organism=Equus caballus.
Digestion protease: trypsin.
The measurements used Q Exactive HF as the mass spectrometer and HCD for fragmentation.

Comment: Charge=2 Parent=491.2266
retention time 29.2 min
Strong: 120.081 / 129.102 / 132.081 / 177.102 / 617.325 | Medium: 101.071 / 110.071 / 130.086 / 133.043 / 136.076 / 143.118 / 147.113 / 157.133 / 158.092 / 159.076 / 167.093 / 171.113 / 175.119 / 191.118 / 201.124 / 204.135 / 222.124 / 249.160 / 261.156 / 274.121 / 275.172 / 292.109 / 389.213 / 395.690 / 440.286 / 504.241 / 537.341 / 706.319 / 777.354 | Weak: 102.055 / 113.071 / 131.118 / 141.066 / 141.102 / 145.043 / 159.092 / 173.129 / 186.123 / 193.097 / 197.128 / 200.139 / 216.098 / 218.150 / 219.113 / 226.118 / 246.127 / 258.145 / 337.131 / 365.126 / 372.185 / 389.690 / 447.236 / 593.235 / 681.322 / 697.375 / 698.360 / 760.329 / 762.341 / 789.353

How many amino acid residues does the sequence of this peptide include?
Length: 8 residues.

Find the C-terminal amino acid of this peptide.
Lysine, symbol K.

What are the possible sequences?
(+57.02)-FC(+57.02)LDNGAK (good)

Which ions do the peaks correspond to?
immonium F = 120.081, y1-H2O = 129.102, y1-NH3 = 130.086, immonium C(cam) = 133.043, y1 = 147.113, a1 = 177.102, y2-H2O = 200.139, y2-NH3 = 201.124, y2 = 218.150, int C(+57.02)L-CO = 246.127, y3-NH3 = 258.145, int C(+57.02)L = 274.121, y3 = 275.172, a2 = 337.131, b2 = 365.126, y4-NH3 = 372.185, y4 = 389.213, y5 = 504.241, b4 = 593.235, y6 = 617.325, y7-NH3 = 760.329, y7 = 777.354

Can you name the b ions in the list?
b2 and b4.

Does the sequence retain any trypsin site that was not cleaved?
No, none.